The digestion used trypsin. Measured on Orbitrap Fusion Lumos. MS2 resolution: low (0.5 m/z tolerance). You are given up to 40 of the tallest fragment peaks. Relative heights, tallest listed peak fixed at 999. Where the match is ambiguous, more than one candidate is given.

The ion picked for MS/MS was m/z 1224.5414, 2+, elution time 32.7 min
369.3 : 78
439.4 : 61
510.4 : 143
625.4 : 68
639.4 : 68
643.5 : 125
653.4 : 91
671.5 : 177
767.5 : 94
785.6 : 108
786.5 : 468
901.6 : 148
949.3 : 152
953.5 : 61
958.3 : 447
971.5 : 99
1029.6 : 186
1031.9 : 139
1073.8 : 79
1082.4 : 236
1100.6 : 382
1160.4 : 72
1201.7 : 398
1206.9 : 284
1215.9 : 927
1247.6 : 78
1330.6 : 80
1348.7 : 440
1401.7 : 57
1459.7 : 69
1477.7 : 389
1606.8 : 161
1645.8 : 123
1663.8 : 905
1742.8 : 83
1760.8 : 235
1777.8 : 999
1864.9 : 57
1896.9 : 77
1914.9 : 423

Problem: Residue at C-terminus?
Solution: It is arginine (R).

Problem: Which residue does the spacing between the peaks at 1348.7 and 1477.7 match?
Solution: Between the peaks lies a gap of 129.0, matching glutamate (E), for which the residue mass is 129.0.

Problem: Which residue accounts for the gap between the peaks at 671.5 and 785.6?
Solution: For a gap of 114.1, the match is asparagine (N), with residue mass 114.0.

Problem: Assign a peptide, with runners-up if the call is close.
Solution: EGVTFHNGEEFTAQDFEATYR, confident, 99%

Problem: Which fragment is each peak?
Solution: 439.4: y3, 510.4: y4, 639.4: y5, 786.5: y6, 901.6: y7, 1029.6: y8, 1201.7: y10, 1348.7: y11, 1477.7: y12, 1606.8: y13, 1663.8: y14, 1777.8: y15, 1914.9: y16, 958.3: y16++, 1031.9: y17++, 1160.4: y20++, 671.5: b6, 785.6: b7, 971.5: b9, 1247.6: b11, 1459.7: y12-H2O, 1760.8: y15-NH3, 1896.9: y16-H2O, 949.3: y16-H2O++, 369.3: b4-H2O, 653.4: b6-H2O, 767.5: b7-H2O, 953.5: b9-H2O, 1401.7: b13-H2O, 1645.8: b15-NH3, 643.5: a6, 1082.4: y18++ or b10-H2O, 1100.6: y9 or b10, 1215.9: precursor-H2O++

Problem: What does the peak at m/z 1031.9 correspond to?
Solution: Identity of m/z 1031.9: y17++ - the last 17 residues (FHNGEEFTAQDFEATYR), charge 2+.

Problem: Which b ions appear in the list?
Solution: b6, b7, b9 and b11.

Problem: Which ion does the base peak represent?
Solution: The ion y15 accounts for m/z 1777.8: the last 15 residues (NGEEFTAQDFEATYR), charge 1+.

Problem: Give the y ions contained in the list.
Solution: y3, y4, y5, y6, y7, y8, y10, y11, y12, y13, y14, y15, y16, y17 and y20.